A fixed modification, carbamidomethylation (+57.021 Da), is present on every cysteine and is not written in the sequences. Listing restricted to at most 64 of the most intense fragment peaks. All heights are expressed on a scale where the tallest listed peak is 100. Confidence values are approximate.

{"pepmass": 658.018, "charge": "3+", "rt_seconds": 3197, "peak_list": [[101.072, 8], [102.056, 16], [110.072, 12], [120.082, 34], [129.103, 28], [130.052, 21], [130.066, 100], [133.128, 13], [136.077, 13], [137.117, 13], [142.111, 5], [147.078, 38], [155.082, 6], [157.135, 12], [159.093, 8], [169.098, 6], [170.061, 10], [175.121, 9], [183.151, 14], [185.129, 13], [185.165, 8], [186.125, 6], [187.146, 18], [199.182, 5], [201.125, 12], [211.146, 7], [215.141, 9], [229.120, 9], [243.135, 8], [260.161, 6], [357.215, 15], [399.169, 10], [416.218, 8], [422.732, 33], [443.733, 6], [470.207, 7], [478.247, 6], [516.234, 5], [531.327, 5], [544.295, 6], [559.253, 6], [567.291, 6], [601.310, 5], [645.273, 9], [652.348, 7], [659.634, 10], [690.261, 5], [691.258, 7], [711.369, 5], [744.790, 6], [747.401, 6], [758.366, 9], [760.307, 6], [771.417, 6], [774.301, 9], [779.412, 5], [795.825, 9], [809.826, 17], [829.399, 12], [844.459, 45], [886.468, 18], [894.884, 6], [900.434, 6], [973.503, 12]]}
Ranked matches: {"TGKEIEIDIEPTDKVER": 0.99}
Mods: none; Calculated monoisotopic mass: 1971.0161 Da; Taxon: Homo sapiens; Observed mass: 1971.032 Da
Peaks accounted for: 102.06 is Imm-E | 175.12 is y1 | 357.22 is internal KVE | 416.22 is b4 | 422.73 is y7^2 | 443.73 is b8^2 | 478.25 is y8-H2O^2 | 531.33 is y4 | 601.31 is y10^2 | 652.35 is parent-NH3^3 | 747.40 is y6 | 844.46 is y7 | 886.47 is b8 | 973.50 is y8

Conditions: Species: Homo sapiens. The sample: extract: whole proteome; method: triplex SILAC (light/medium/heavy), basic reversed-phase fractionation, Q Exactive; silac mix: light DMSO, medium lenalidomide 1 uM, heavy lenalidomide 10 uM; fraction: 18. Note that fragmentation was by HCD.